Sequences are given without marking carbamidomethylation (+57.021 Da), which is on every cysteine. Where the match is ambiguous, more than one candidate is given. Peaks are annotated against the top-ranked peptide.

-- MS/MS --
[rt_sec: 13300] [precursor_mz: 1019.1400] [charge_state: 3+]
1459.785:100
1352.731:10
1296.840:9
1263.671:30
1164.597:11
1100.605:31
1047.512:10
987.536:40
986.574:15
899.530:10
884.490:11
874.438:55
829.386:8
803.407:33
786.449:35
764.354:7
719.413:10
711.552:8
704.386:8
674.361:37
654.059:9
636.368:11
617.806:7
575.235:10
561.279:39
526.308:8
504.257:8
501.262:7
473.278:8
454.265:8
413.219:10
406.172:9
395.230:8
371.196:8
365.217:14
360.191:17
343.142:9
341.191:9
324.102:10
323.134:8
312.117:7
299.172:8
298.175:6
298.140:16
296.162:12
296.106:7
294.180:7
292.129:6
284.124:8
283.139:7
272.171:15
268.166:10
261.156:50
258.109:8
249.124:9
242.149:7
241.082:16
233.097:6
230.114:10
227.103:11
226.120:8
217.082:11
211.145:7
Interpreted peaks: 341.191 = y3 +GHK | 504.257 = y4 +Y | 561.279 = y5 +G | 674.361 = y6 +L | 803.407 = y7 +E | 874.438 = y8 +A | 987.536 = y9 +L | 1100.605 = y10 +L | 1263.671 = y11 +Y | 1459.785 = y13 +PV | 233.097 = b2 +MT | 343.142 = b3-H2O | 230.114 = int(TQ) | 258.109 = int(QE) | 292.129 = int(YQ) | 296.106 = int(CY-CO) | 298.175 = int(TPV) | 324.102 = int(CY) | 360.191 = int(PVY) | 406.172 = int(GGYQ) | 473.278 = int(PVYL)
Candidate sequences:
1. MTQCYFEGGYQETPVYLLAELGYGHK with an M+1 precursor	90%
Elemental formula: C139H200N32O42S2
Calculated mass: 3053.3939 Da
Intensity explained: 51%
Bonds covered: 11 of 25
Precursor neutral mass: 3054.398 Da (M+1 peak)
Order taken from the database: M1-T2, Q3-T13, P14-V15, G24-K26

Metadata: In terms of species, the sample is from Homo sapiens. Sample details: material: colon mucosa biopsy (sigmoid); clinical group: healthy control; method: nanoLC C18, Q Exactive Plus, positive DDA, label-free. The protease here was trypsin. MS/MS fragmentation: HCD.